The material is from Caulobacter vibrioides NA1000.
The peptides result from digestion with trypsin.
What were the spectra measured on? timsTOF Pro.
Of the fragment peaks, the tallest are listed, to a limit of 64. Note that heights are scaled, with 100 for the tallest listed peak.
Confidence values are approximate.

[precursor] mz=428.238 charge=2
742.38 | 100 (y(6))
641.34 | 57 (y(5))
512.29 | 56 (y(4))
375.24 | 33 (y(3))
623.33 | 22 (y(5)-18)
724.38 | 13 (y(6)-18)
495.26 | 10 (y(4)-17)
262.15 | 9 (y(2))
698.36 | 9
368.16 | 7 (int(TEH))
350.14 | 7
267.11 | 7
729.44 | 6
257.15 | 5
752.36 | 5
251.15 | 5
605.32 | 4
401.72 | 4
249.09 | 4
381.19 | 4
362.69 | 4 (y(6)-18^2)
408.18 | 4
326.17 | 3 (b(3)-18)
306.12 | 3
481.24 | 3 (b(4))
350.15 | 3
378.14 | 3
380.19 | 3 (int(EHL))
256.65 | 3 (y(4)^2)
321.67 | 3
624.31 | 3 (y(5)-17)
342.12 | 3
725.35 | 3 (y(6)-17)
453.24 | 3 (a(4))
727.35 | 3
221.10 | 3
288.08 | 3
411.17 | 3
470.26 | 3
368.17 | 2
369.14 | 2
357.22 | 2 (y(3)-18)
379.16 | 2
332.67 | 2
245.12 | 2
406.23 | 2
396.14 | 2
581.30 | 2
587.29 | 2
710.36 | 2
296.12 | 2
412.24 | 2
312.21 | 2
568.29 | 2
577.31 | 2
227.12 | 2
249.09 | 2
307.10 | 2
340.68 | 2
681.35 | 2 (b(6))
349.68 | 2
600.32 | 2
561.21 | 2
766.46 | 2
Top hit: ITEHLSR, probability 99%
Elemental formula: C36H62N12O12
Matched intensity: 71%
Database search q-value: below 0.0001
Taxon: Caulobacter vibrioides
Precursor neutral mass: 854.461 Da
Order not fixed by the main ion series: none